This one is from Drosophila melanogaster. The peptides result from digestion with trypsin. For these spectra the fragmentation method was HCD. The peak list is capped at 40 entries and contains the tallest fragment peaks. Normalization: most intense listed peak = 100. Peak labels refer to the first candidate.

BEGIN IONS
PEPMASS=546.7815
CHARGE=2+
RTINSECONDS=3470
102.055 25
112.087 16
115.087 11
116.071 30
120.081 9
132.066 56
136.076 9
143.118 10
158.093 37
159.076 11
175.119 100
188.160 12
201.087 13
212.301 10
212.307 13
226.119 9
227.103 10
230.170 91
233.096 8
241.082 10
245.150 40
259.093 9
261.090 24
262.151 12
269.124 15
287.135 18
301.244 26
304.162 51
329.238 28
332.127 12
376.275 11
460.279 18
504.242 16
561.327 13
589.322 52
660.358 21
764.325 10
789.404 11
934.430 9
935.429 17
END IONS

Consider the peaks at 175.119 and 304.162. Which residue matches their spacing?
They sit 129.043 apart, and that matches glutamate (E) (residue mass 129.043).

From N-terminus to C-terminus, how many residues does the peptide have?
It contains 7 residues.

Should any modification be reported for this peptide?
Yes, this peptide has a TMT 6/10/11-plex tag on the N-terminus.

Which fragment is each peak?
{"175.119": "y1", "304.162": "y2", "504.242": "y4", "764.325": "y6", "329.238": "b1", "460.279": "b2", "589.322": "b3", "660.358": "b4", "789.404": "b5", "158.093": "y1-NH3", "287.135": "y2-NH3", "301.244": "a1", "561.327": "a3", "201.087": "int(EA)", "233.096": "int(ME-CO)", "241.082": "int(EE-H2O)", "259.093": "int(EE)", "261.090": "int(ME)", "332.127": "int(MEA)", "102.055": "immonium E", "112.087": "immonium R-NH3", "230.170": "tag ion"}

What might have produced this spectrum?
[+229.1629]-VMEAEER
Est. probability: 0.99